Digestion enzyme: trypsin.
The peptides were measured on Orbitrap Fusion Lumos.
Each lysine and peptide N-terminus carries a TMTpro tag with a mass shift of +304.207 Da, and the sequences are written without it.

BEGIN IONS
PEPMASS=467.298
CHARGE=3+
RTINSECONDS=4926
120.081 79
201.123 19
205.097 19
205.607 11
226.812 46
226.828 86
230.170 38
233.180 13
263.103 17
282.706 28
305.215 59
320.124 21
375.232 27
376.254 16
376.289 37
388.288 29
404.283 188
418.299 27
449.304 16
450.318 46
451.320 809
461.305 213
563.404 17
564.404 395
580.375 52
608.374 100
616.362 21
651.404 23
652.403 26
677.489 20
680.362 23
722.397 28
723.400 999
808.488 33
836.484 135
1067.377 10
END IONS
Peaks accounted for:
| m/z | ion |
|---|---|
| 451.320 | y1 |
| 564.404 | y2 |
| 282.706 | y2 2+ |
| 677.489 | y3 |
| 404.283 | b1 |
| 461.305 | b2 |
| 608.374 | b3 |
| 723.400 | b4 |
| 836.484 | b5 |
| 376.289 | a1 |
| 580.375 | a3 |
| 808.488 | a5 |
| 205.097 | internal-GF |
| 263.103 | internal-FD |
| 320.124 | internal-GFD |
| 120.081 | immonium F |
| 305.215 | tag ion |
Peptide candidates:
* VGFDILK, 0.95
Elemental formula: C54[13C]14H112N10[15N]4O16; Backbone bonds with an ion: 6 of 6; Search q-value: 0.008; Precursor neutral mass: 1398.872 Da; Stretches of unproven order: none